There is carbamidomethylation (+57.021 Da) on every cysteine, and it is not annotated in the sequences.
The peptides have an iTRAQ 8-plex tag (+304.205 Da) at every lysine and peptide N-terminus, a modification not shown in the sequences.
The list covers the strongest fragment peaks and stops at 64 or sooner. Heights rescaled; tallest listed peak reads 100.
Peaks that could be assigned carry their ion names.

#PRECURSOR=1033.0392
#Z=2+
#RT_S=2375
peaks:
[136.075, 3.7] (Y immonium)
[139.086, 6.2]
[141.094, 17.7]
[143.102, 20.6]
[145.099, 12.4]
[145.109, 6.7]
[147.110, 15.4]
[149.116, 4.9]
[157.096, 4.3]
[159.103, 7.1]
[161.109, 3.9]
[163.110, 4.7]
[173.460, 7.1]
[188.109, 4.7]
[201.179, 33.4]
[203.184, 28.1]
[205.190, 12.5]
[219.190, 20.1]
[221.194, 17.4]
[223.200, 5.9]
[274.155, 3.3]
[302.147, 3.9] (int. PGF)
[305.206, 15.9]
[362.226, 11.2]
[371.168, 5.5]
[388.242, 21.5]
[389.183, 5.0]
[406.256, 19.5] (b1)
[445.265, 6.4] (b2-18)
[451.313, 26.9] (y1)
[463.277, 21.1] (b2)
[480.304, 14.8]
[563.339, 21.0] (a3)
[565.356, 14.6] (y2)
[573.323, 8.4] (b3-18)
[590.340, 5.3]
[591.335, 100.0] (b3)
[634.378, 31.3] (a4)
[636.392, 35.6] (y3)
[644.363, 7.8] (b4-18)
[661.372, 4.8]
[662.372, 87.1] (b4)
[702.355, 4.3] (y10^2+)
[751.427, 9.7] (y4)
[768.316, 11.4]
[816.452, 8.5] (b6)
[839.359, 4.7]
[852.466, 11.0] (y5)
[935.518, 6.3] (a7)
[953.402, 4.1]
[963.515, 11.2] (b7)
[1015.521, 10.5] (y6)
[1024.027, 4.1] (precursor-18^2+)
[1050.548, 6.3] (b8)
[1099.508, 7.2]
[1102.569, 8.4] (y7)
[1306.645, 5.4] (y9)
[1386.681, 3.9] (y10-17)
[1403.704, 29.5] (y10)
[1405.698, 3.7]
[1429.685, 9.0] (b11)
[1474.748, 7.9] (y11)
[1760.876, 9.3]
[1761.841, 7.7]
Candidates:
1) TGQAPGFSYTDANK: 99%
Modifications: only the fixed ones
Calculated monoisotopic mass: 2064.0737 Da
Explained intensity: 59%
Order not fixed by the main ion series: none

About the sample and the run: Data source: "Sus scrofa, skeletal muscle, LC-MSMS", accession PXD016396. Origin (species): Sus scrofa domesticus. Proteins were subjected to digestion with trypsin. Setup: Orbitrap Fusion, HCD.